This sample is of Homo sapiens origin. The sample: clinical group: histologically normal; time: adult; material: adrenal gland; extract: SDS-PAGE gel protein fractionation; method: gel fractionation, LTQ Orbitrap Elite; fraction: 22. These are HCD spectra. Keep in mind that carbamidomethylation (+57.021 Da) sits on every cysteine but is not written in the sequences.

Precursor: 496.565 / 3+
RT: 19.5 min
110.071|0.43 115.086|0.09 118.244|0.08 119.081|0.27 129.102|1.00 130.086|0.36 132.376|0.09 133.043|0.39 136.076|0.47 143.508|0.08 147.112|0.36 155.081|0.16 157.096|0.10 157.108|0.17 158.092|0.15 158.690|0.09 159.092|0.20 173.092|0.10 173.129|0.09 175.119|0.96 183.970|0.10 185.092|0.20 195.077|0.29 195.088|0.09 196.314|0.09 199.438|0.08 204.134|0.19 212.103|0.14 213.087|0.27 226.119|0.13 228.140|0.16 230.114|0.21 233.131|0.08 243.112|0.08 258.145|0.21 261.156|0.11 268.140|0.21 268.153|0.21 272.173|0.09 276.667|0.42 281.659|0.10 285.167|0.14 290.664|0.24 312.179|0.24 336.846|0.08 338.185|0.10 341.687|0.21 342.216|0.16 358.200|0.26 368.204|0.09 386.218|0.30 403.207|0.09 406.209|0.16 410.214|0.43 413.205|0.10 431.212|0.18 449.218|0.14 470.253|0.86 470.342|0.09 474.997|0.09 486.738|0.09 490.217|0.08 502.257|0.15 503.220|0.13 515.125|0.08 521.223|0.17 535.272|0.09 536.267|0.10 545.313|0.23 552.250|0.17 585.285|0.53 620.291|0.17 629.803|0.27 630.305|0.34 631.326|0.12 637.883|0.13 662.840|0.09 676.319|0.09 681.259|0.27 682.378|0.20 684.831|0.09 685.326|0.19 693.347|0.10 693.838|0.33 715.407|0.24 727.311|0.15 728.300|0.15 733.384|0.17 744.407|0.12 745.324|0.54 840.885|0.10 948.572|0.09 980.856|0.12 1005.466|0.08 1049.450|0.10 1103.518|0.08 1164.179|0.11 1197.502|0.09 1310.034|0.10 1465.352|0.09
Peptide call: TQRPPYCDGTHR (99%)
Mods: only the fixed ones
Formula: C61H94N22O20S
Intensity explained: 38%
Backbone bonds with an ion: 10 of 11
Measured neutral mass: 1486.673 Da
Residues the ladder does not order: G9-T10
Marked peaks: immonium H at 110.07; immonium C(cam) at 133.04; immonium Y at 136.08; y1-H2O at 157.11; y1-NH3 at 158.09; y1 at 175.12; b2-H2O at 212.10; b2-NH3 at 213.09; b2 at 230.11; b4-H2O++ at 233.13; b5-H2O++ at 281.66; b5++ at 290.66; y2 at 312.18; b3-H2O at 368.20; b3 at 386.22; y4 at 470.25; y8++ at 503.22; y5 at 585.29; y10++ at 629.80; y10++ isotope at 630.31; y11-H2O++ at 684.83; y11++ at 693.84; y6-H2O at 727.31; y6 at 745.32